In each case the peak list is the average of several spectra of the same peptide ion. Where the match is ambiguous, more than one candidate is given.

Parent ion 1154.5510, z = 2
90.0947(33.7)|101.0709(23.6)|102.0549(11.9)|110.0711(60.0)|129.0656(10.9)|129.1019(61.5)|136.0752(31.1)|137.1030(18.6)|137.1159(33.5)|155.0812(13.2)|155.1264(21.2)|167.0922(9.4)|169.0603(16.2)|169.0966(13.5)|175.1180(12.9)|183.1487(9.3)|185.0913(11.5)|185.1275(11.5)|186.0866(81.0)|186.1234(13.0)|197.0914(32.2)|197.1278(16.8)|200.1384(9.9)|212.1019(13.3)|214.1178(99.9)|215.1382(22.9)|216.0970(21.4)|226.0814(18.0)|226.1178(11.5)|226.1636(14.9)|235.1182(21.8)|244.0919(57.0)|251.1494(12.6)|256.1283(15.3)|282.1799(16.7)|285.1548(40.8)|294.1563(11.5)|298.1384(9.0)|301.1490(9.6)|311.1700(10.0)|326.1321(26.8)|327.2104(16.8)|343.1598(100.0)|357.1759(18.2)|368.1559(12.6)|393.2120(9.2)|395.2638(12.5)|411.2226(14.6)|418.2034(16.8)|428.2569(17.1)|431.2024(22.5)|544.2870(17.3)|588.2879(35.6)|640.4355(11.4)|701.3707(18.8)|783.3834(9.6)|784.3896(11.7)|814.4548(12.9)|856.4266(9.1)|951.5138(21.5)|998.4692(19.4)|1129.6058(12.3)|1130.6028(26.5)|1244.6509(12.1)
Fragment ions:
- imm. E, 102.0549
- imm. H, 110.0711
- y1-H2O, 129.1019
- imm. Y, 136.0752
- a2, 186.1234
- b2-NH3, 197.0914
- y2-H2O, 200.1384
- b2, 214.1178
- b3-NH3, 326.1321
- b3, 343.1598
- internal-NEI, 357.1759
- b14-NH3 2+, 856.4266
Candidates: {"VNEIETYM(cam)DGVH(cam)LIC(cam)TTAK": "25%", "VNEIE(cam)TYM(cam)DGVHLIC(cam)TTAK": "25%", "VNEIETYM(cam)D(cam)GVHLIC(cam)TTAK": "5%"}
The fragments leave the site open.

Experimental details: The sample was taken from Escherichia coli. These are HCD spectra.